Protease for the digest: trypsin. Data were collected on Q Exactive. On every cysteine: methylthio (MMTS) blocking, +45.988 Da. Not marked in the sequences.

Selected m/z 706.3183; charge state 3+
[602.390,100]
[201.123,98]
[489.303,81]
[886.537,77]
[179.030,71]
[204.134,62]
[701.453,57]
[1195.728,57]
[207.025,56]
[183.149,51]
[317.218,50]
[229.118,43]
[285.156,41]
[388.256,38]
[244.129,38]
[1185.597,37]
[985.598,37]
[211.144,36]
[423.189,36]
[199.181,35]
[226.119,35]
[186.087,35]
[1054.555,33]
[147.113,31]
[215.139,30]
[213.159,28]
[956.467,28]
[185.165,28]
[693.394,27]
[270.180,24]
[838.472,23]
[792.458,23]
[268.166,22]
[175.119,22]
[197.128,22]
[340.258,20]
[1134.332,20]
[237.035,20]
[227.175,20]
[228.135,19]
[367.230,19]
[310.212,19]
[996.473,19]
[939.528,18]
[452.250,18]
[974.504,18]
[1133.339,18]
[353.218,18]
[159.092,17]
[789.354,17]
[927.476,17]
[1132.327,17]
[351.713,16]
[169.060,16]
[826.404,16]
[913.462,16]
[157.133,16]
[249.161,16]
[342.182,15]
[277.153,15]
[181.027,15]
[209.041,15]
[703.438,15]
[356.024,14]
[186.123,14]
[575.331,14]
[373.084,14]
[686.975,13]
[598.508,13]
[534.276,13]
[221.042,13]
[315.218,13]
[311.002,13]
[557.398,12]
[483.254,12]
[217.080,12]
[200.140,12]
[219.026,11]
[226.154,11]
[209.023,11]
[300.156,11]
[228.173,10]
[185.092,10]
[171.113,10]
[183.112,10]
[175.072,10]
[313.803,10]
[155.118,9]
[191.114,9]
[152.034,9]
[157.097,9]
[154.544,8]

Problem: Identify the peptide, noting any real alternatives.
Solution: GCCSSCDKPIVGQVITALGK (almost certain, 99%)

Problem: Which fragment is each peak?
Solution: 147.113 y1+ | 179.030 a2+ | 186.123 y2-H2O+ | 204.134 y2+ | 207.025 b2+ | 270.180 internal-IVG | 285.156 internal-VGQ | 310.212 internal-PIV | 317.218 y3+ | 356.024 b3+ | 388.256 y4+ | 489.303 y5+ | 602.390 y6+ | 701.453 y7+ | 886.537 y9+ | 985.598 y10+ | 1132.327 b10+ | 1133.339 b10+ M+1 | 1195.728 y12+

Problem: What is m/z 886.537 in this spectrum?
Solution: The peak at m/z 886.537 is y9+: the last 9 residues (GQVITALGK), charge 1+.